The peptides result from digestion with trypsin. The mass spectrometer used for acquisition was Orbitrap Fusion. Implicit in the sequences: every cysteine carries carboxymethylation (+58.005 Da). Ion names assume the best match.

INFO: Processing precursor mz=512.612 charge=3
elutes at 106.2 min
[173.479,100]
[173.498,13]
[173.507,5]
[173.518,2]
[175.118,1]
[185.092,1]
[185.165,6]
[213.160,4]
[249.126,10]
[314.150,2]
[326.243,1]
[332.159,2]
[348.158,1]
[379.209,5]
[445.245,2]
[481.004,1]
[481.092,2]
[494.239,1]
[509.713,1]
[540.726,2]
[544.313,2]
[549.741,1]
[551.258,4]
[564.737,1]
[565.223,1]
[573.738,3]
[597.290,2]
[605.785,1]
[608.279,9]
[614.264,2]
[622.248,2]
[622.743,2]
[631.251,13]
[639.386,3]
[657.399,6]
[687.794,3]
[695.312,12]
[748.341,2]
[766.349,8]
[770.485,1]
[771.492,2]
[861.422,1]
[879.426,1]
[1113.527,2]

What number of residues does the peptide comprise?
Residues: 15.

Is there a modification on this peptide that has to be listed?
No, none to report.

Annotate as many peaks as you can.
695.31 y7 | 608.28 y6 | 766.35 y8 | 185.17 a2 | 657.40 b6 | 379.21 y3 | 213.16 b2 | 551.26 y5 | 639.39 b6-H2O | 332.16 int(PSF) | 597.29 y12-NH3^2+ | 445.25 int(LPSF) | 314.15 int(PSF-H2O) | 748.34 y8-H2O | 1113.53 y11 | 770.49 b7 | 326.24 b3 | 879.43 y9 | 348.16 y7^2+ | 494.24 y4 | 861.42 y9-H2O | 175.12 y1

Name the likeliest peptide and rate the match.
VILPSFLASGGDGFR
Match confidence: near certain